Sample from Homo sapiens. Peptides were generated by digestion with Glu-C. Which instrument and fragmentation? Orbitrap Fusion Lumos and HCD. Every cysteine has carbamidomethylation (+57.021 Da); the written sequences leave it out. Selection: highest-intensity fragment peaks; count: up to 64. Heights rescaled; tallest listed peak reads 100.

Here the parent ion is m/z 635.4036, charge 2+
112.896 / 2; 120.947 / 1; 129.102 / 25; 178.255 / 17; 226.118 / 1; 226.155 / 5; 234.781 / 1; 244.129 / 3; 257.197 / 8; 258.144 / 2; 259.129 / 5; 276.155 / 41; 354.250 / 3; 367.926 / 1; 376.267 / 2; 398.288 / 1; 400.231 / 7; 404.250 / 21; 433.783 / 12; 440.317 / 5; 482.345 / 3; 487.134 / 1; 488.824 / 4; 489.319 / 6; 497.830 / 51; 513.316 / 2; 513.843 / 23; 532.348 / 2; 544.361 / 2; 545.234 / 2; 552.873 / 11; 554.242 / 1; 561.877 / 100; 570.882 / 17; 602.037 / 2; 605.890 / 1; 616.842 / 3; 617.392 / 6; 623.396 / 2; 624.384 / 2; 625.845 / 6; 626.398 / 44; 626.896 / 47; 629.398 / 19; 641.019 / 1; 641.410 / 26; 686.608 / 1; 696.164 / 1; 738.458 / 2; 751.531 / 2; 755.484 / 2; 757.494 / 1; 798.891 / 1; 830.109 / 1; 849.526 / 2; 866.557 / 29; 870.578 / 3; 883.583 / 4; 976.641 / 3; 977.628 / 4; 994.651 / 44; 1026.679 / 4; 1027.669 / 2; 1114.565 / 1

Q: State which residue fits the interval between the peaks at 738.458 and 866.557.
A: The step is 128.099; lysine (K) has residue mass 128.095 and matches it.

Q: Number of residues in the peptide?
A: The peptide has 10 residues.

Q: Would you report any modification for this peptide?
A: None to report.

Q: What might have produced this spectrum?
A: KDRLKPKKKE - almost certain, 99%

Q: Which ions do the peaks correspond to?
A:
276.16,y2
404.25,y3
532.35,y4
629.40,y5
757.49,y6
870.58,y7
1026.68,y8
513.84,y8^2
244.13,b2
400.23,b3
513.32,b4
641.41,b5
738.46,b6
866.56,b7
433.78,b7^2
994.65,b8
497.83,b8^2
561.88,b9^2
258.14,y2-H2O
259.13,y2-NH3
226.12,b2-H2O
623.40,b5-H2O
624.38,b5-NH3
849.53,b7-NH3
976.64,b8-H2O
977.63,b8-NH3
488.82,b8-H2O^2
489.32,b8-NH3^2
552.87,b9-H2O^2
626.40,prec-H2O^2
626.90,prec-NH3^2
226.16,int KP
257.20,int KK
354.25,int KPK
398.29,int RLK
482.35,int KPKK

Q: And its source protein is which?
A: rRNA-processing protein FCF1 homolog (FCF1, Q9Y324), residues 27 to 36.

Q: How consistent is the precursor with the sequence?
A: Theoretical m/z = 635.4037, thus error = -0.2 ppm.

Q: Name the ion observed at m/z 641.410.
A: For m/z 641.410, the assignment is b5: the first 5 residues (KDRLK), charge 1+.

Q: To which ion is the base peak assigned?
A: m/z 561.877 corresponds to b9^2, i.e. the first 9 residues (KDRLKPKKK), charge 2+.